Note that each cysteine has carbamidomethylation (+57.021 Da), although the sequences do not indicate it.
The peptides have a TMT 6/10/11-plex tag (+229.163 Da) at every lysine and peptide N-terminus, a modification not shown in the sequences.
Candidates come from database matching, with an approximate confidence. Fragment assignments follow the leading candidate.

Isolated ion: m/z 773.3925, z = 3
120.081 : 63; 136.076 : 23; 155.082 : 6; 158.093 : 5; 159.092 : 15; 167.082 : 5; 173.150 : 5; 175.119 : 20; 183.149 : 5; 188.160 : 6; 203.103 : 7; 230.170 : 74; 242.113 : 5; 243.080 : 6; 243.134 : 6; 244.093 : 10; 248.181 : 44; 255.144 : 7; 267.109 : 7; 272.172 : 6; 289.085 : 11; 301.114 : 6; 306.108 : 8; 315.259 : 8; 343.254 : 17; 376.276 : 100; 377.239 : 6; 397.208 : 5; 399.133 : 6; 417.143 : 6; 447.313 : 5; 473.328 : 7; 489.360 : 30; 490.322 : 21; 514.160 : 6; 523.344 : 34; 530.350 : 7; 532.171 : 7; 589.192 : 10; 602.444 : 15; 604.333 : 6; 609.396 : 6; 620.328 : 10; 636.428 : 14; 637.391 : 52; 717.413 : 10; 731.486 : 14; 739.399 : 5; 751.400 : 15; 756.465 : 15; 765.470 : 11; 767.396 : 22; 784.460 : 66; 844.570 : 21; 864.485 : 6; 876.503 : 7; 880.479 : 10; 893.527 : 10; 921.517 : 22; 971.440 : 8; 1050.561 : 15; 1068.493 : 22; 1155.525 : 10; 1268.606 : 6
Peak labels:
m/z 230.17: tag ion
m/z 784.46: b4
m/z 120.08: F immonium
m/z 637.39: b3
m/z 921.52: b5
m/z 1068.49: y9
m/z 767.40: p-H2O^3
m/z 490.32: b2
m/z 175.12: y1
m/z 343.25: b1
m/z 756.47: a4
m/z 1050.56: b6
m/z 1155.53: y10
m/z 893.53: a5
m/z 971.44: y8
m/z 315.26: a1
m/z 255.14: y2-NH3
m/z 609.40: a3
m/z 272.17: y2
m/z 1268.61: y11
m/z 242.11: int(SPG)
m/z 158.09: y1-NH3
Suggested sequence: LFFFHELSPGSCFFTPR - 99%
PTMs: only the fixed ones
Elemental formula: C109[13C]4H157N24[15N]O26S
Monoisotopic mass: 2317.1557 Da
Matched intensity: 47%
Bond coverage: 11 of 16

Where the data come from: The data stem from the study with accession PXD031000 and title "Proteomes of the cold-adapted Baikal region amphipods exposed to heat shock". Sample conditions: organism: Eulimnogammarus cyaneus; material: whole body; mixed conditions: heat shock (24.6 °C, 24 h), control 6 °C before and after exposition, pooled reference. Digestion protease: trypsin. Mass spectrometer: Q Exactive. Processing: isotope clusters collapsed and converted to charge 1; other peaks left as measured.